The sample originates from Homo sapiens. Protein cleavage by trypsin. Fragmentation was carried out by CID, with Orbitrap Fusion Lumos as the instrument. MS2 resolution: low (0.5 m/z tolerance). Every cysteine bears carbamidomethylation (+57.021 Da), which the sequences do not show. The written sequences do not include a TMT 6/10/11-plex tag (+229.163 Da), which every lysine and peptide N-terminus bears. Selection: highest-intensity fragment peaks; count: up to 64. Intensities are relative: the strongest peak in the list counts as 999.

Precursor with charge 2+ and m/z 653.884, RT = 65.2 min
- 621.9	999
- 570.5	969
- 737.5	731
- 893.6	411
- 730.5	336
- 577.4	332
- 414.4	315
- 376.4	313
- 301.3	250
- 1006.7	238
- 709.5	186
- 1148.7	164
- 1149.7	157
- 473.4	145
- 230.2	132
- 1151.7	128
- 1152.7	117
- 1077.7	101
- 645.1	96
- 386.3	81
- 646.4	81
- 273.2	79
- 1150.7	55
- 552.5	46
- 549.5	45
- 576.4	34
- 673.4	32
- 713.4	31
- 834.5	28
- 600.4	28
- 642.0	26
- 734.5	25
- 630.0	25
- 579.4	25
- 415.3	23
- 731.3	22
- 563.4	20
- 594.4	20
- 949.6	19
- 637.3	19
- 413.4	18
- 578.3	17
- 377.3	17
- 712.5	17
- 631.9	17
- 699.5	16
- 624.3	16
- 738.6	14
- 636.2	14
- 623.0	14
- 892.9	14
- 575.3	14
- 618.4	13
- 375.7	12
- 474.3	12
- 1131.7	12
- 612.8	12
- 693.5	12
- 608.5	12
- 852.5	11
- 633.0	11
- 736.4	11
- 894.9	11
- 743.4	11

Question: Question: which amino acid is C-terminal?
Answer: Lysine, written K.

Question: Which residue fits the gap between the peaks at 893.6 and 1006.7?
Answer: That is a gap of 113.1, so it matches leucine or isoleucine (L/I) (residue mass 113.1).

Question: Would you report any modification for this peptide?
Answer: No, none.

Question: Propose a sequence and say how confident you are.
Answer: {"AIYCPPK": 0.99}

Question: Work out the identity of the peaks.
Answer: 273.2 -> a1, 301.3 -> b1, 376.4 -> y1, 377.3 -> y1 M+1, 386.3 -> a2, 414.4 -> b2, 415.3 -> b2 M+1, 473.4 -> y2, 474.3 -> y2 M+1, 549.5 -> a3, 552.5 -> y3-H2O, 570.5 -> y3, 577.4 -> b3, 578.3 -> b3 M+1, 645.1 -> p-H2O++, 709.5 -> a4, 713.4 -> y4-NH3, 730.5 -> y4, 731.3 -> y4 M+1, 737.5 -> b4, 738.6 -> b4 M+1, 834.5 -> b5, 893.6 -> y5, 1006.7 -> y6

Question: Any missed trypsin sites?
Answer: None were missed.

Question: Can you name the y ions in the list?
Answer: y1, y2, y3, y4, y5 and y6.